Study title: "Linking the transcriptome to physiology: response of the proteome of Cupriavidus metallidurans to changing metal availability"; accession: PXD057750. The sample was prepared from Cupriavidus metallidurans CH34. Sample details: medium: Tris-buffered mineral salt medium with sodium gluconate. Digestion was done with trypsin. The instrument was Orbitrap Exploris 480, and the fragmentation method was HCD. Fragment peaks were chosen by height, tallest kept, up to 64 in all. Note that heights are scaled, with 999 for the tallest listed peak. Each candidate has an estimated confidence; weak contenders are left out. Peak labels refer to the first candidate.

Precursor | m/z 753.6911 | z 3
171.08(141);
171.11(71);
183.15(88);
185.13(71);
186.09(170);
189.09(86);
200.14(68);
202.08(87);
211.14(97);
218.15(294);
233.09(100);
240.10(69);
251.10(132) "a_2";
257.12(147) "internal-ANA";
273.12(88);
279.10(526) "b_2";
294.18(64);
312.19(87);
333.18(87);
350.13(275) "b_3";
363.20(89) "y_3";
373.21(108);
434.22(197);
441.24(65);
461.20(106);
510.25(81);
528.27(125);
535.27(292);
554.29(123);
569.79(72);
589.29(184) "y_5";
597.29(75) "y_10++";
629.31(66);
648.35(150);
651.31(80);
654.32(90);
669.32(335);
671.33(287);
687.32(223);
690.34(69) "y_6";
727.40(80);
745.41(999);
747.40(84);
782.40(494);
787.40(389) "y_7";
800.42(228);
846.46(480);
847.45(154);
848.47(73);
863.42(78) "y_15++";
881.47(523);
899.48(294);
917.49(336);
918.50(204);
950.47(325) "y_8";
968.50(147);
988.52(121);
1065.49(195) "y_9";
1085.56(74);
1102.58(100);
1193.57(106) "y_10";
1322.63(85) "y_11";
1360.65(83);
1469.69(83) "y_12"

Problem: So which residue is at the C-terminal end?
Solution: Residue: arginine (R).

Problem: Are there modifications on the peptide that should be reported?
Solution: None to report.

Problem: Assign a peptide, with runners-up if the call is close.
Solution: YDALANAAFEKDYPTPETSR
Estimated probability: 99%